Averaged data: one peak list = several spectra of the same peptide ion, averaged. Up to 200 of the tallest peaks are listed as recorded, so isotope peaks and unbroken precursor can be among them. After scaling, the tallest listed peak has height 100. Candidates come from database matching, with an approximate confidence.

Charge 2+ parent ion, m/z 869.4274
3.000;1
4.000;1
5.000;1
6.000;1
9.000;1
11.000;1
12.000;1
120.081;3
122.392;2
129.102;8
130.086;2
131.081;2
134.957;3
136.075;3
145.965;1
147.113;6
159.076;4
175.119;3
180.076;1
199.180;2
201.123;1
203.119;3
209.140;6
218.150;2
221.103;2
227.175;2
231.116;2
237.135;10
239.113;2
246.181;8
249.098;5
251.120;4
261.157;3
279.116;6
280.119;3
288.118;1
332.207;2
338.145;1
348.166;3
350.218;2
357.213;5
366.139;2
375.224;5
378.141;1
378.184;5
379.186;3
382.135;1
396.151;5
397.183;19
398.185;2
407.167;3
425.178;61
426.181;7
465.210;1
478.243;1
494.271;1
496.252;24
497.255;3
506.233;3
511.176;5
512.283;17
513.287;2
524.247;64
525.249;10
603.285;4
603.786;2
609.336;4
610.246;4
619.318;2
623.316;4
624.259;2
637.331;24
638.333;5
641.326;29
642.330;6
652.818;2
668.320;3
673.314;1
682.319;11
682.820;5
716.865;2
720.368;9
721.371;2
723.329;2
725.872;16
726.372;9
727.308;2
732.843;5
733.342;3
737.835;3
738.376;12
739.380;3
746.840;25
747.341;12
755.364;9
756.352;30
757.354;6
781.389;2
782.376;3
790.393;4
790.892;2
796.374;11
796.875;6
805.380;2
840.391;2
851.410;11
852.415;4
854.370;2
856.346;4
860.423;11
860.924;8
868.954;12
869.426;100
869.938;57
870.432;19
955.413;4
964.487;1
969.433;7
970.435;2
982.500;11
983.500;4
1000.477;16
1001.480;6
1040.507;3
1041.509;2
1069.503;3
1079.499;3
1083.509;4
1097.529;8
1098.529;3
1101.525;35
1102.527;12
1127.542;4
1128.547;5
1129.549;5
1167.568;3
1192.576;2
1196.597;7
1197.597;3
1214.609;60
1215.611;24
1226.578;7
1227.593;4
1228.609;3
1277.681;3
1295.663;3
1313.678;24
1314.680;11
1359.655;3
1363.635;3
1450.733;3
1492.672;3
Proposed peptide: SAEHVLTMLN[Deamidated]EHEVK
Confidence in the match: confident, 99%
Not ruled out: none
Theoretical neutral mass: 1736.8403 Da; Cleavages seen: 12 of 14; Protein: Glutamine synthetase (glnA, P0A9C5); Location: 2-16; Order not fixed by the main ion series: S1-A2, M8-L9
Peak assignments:
129.102 y1-H2O+
130.086 y1-NH3+
131.081 a2+
147.113 y1+
159.076 b2+
209.140 internal HV-CO
237.135 internal HV
246.181 y2+
288.118 b3+
338.145 internal AEH
350.218 internal HVL
357.213 y3-H2O+
375.224 y3+
378.141 internal EHE-H2O
382.135 internal N[Deamidated]EH
396.151 internal EHE
397.183 a4+
398.185 a4+ isotope
407.167 b4-H2O+
425.178 b4+
426.181 b4+ isotope
494.271 y4-H2O+
496.252 a5+
497.255 a5+ isotope
506.233 b5-H2O+
511.176 internal N[Deamidated]EHE
512.283 y4+
513.287 y4+ isotope
524.247 b5+
525.249 b5+ isotope
609.336 a6+
619.318 b6-H2O+
623.316 y5-H2O+
637.331 b6+
638.333 b6+ isotope
641.326 y5+
642.330 y5+ isotope
673.314 b12-H2O++
682.319 b12++
682.820 b12++ isotope
716.865 y12-H2O++
720.368 b7-H2O+
721.371 b7-H2O+ isotope
725.872 y12++
726.372 y12++ isotope
737.835 b13-H2O++
738.376 b7+
739.380 b7+ isotope
746.840 b13++
747.341 b13++ isotope
756.352 y6+
757.354 y6+ isotope
781.389 y13-H2O++
790.393 y13++
790.892 y13++ isotope
796.374 b14++
796.875 b14++ isotope
851.410 b8-H2O+
852.415 b8-H2O+ isotope
860.423 parent-H2O++
860.924 parent-H2O++ isotope
869.426 parent++
869.938 parent++ isotope
870.432 parent++ 2nd isotope
964.487 b9-H2O+
982.500 b9+
983.500 b9+ isotope
1000.477 y8+
1001.480 y8+ isotope
1083.509 y9-H2O+
1097.529 b10+
1098.529 b10+ isotope
1101.525 y9+
1102.527 y9+ isotope
1196.597 y10-H2O+
1197.597 y10-H2O+ isotope
1214.609 y10+
1215.611 y10+ isotope
1226.578 b11+
1227.593 b11+ isotope
1228.609 b11+ 2nd isotope
1295.663 y11-H2O+
1313.678 y11+
1314.680 y11+ isotope
1363.635 b12+
1450.733 y12+
1492.672 b13+

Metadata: The sample was taken from Escherichia coli. Fragmentation: HCD.